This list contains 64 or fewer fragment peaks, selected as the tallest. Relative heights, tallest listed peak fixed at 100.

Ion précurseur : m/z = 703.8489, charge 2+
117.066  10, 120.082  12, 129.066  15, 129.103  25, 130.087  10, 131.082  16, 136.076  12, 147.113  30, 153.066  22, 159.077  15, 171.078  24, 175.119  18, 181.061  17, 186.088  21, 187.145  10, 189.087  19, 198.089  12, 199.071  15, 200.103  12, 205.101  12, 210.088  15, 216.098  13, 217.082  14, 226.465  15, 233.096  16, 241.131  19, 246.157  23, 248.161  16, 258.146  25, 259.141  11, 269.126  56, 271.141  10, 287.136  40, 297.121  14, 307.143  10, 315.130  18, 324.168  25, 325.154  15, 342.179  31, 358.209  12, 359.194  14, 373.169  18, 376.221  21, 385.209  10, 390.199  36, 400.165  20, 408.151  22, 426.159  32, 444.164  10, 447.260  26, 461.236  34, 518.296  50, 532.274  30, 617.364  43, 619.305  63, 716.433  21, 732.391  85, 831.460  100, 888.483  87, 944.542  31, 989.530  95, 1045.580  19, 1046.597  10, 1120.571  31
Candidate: AGGTMTGVLSAANEK
Match confidence: almost certain
PTMs: none
Formula: C57H99N17O22S
Monoisotopic mass: 1405.6871 Da
Precursor mass error: -2.8 ppm
Matched intensity: 58%
Bond coverage: 12 of 14
Measured neutral mass: 1405.683 Da
Residues whose order the peaks leave open: A1-G2, N13-E14
Fragment annotation:
831.460 y8
989.530 y10
888.483 y9
732.391 y7
619.305 y6
269.126 b4-H2O
287.136 b4
390.199 y3
461.236 y4
1120.571 y11
532.274 y5
147.113 y1
129.103 y1-H2O
258.146 y2-H2O
186.088 b3
400.165 b5-H2O
315.130 int ANE
373.169 y3-NH3
131.082 int GT-CO
233.096 int TM
159.077 int GT
129.066 b2
297.121 int ANE-H2O
216.098 int GGT
198.089 int GGT-H2O
205.101 int TM-CO
259.141 a4
130.087 y1-NH3

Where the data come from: The peptides come from proteins digested with trypsin. Fragmentation technique: HCD.